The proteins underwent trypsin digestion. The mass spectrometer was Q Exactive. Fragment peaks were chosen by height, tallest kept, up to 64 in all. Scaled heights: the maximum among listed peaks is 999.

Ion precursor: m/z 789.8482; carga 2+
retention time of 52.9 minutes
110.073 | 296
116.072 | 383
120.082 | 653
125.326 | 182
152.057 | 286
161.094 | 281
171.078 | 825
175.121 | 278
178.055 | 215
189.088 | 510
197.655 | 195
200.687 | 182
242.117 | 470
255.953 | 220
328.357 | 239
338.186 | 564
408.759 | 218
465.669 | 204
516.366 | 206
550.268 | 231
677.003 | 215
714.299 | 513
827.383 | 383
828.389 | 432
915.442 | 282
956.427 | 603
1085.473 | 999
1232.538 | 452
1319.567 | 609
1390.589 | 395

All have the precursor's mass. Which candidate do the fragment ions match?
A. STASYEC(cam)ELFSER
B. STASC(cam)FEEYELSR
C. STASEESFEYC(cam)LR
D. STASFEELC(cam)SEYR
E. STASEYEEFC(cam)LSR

(D)
b and y ion matches: 5 for A, 5 for B, 5 for C, 10 for D and 5 for E.

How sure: 0.99
Peak identities:
y1	175.121
y2	338.186
y5	714.299
y6	827.383
y7	956.427
y8	1085.473
y9	1232.538
y10	1319.567
y11	1390.589
b2	189.088
b2-H2O	171.078
b3-H2O	242.117
a2	161.094
Imm-F	120.082